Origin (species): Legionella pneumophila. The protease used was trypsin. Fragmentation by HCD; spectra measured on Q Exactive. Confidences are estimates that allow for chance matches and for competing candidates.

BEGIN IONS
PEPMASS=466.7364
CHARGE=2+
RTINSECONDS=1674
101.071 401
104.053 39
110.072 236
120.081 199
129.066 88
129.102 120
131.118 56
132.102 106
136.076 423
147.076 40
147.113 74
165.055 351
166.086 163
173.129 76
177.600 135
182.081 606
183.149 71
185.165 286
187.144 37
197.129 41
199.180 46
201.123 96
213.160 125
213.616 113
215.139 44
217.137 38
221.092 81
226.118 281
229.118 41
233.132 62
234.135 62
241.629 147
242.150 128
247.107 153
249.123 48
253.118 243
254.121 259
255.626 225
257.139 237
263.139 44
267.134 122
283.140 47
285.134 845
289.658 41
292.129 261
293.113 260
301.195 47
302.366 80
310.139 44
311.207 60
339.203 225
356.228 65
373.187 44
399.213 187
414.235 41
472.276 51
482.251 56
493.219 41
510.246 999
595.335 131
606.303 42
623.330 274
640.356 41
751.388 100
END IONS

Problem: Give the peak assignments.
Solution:
182.081,y1+
310.139,y2+
285.134,b2+
510.246,b4+
255.626,b4++
623.330,b5+
751.388,b6+
292.129,y2-H2O+
293.113,y2-NH3+
493.219,b4-NH3+
606.303,b5-NH3+
257.139,a2+
482.251,a4+
595.335,a5+
226.118,internal PQ
242.150,internal QL
339.203,internal PQL
373.187,internal FPQ
101.071,imm Q
110.072,imm H
120.081,imm F
136.076,imm Y

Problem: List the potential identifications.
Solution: HFPQLQY
Confidence: 95%
Alternatives: none

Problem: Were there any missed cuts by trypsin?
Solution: The peptide contains none.